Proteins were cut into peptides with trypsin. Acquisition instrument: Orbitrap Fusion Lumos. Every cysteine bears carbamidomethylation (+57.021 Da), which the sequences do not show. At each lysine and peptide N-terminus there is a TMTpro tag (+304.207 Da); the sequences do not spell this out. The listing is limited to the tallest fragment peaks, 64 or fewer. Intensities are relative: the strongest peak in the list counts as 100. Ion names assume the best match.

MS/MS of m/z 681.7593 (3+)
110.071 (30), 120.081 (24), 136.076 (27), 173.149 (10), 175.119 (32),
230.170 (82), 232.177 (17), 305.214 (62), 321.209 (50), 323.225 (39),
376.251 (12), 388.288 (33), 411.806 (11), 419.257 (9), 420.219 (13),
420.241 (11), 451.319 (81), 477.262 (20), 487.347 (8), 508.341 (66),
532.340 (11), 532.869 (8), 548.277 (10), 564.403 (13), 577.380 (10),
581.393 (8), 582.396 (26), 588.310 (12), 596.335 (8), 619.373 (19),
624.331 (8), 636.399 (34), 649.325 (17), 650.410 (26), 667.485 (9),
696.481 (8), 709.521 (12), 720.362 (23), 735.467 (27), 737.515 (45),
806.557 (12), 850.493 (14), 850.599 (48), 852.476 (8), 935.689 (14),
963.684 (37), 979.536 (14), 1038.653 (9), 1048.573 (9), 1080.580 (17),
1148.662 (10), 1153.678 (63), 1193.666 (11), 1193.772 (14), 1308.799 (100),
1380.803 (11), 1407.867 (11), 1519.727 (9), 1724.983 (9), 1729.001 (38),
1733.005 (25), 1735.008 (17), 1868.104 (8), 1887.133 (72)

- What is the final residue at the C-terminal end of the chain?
  Residue: lysine (K).

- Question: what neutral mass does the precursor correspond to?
  The value is 2042.256 Da, the product of (m/z − 1.00728) and 3.

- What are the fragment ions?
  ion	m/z
tag ion	305.21
y1	451.32
y2	508.34
b4 2+	532.87
y3-NH3	619.37
y3	636.40
a1	709.52
y4	735.47
b1	737.52
y5	850.49
b2	850.60
a3	935.69
b3	963.68
y6	979.54
y7	1080.58
y8	1193.67
b5	1193.77
b6	1308.80
b7	1407.87

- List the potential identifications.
  KLITEDVQGK
Posterior probability: 0.99

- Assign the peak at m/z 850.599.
  The signal at m/z 850.599 is annotated b2: the first 2 residues (KL), charge 1+.

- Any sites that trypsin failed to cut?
  1 (after K1).

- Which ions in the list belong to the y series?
  y1, y2, y3, y4, y5, y6, y7 and y8.

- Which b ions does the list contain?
  b1, b2, b3, b4, b5, b6 and b7.